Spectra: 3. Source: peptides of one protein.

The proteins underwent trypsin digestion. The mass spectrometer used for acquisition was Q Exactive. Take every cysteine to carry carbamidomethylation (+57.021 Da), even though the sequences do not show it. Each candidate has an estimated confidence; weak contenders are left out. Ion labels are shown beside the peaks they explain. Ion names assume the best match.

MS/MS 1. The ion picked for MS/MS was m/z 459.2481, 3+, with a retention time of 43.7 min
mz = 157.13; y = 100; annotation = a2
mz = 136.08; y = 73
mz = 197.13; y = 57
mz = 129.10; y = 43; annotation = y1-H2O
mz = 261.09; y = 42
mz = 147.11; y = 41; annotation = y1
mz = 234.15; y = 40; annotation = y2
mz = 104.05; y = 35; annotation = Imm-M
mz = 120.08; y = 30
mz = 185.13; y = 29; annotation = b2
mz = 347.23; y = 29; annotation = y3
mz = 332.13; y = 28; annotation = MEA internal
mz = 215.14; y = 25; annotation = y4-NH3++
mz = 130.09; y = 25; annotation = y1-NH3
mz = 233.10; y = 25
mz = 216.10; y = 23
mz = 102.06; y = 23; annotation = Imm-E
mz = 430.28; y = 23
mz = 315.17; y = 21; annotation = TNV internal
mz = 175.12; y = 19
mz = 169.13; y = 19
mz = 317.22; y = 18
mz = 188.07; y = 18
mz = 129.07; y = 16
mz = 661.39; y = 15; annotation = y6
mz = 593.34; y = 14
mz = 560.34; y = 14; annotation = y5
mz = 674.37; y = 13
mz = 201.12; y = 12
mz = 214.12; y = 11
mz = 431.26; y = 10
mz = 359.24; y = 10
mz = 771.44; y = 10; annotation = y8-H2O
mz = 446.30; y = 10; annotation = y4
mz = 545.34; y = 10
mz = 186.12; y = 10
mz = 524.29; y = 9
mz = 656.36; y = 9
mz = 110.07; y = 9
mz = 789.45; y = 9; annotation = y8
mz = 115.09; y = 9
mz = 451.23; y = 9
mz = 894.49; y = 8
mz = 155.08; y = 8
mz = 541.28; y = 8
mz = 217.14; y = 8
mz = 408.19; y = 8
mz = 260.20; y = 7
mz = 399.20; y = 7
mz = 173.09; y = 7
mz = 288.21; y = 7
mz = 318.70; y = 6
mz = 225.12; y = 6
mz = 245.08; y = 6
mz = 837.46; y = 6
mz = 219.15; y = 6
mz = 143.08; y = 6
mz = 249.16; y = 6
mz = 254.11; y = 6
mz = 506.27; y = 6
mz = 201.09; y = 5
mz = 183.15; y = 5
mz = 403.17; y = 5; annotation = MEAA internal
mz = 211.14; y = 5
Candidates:
1) AIMEAAGATNVLSK [0.99]

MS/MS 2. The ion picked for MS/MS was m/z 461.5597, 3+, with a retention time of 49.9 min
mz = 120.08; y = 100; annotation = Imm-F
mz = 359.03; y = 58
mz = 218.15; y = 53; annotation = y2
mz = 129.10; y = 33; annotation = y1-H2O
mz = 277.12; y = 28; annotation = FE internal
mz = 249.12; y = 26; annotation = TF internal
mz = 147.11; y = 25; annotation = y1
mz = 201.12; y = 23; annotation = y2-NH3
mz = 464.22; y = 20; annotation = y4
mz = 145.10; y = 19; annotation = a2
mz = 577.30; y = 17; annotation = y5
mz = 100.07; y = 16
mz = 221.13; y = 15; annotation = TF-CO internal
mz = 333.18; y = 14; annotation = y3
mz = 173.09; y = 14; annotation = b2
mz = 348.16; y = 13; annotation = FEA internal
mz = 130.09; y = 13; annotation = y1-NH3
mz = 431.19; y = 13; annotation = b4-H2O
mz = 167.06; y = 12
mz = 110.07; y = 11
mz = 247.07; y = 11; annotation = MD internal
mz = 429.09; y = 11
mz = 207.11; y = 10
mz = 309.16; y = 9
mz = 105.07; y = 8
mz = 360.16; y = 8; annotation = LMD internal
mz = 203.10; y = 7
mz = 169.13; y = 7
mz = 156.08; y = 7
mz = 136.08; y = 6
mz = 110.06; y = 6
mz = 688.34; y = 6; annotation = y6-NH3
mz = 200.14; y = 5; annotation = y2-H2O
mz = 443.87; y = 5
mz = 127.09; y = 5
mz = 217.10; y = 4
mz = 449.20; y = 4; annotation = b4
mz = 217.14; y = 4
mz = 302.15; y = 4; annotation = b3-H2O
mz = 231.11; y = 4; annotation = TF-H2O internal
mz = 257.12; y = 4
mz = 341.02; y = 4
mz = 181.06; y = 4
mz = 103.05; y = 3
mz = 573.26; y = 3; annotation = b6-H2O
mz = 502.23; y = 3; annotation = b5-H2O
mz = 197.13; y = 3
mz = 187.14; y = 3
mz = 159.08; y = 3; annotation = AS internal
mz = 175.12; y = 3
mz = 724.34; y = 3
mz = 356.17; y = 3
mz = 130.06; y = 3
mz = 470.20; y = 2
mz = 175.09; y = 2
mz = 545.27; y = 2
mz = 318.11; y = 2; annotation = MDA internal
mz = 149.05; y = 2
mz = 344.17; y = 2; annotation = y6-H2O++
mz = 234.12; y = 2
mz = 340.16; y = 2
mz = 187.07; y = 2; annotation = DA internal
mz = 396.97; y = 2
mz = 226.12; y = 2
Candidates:
1) ATFEAASQLMDAK [0.99]

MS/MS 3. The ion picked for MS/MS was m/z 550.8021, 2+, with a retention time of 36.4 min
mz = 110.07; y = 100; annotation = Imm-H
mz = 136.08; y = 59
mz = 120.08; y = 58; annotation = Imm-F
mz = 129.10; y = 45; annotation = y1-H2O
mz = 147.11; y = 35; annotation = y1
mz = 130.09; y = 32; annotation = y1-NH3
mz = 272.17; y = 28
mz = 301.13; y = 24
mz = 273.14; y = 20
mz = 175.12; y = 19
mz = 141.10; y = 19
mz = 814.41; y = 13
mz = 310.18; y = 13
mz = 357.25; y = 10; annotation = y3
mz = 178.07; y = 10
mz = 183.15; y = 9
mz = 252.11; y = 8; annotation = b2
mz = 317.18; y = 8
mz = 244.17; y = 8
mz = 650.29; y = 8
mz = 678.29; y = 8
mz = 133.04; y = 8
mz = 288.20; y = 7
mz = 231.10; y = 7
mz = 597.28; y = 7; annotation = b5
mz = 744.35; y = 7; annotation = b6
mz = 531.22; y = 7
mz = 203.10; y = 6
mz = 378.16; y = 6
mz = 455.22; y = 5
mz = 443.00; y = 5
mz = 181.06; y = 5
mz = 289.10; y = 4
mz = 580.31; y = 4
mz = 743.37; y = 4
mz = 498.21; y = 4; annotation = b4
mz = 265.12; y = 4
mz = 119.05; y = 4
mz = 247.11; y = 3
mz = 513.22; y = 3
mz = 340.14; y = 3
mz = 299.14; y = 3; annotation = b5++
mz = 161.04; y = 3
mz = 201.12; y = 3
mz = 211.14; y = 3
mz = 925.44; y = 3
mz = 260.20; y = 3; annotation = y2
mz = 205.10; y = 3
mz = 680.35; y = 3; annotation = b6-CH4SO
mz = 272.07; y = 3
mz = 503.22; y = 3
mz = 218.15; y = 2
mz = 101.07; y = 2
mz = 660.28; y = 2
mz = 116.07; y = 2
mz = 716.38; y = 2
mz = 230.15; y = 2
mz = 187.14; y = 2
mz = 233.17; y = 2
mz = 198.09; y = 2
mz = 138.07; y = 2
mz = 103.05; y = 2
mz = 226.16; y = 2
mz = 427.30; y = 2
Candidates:
1) HNM[+15.9949]VVFPLK [0.99]

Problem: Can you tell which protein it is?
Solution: Small ribosomal subunit protein uS5 (rpsE, A0AAE6M9H1, Treponema phagedenis).

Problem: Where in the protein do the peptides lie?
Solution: HNMVVFPLK (75-83), AIMEAAGATNVLSK (119-132), ATFEAASQLMDAK (145-157).

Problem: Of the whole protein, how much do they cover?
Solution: A total of 36 of 172 residues (21%).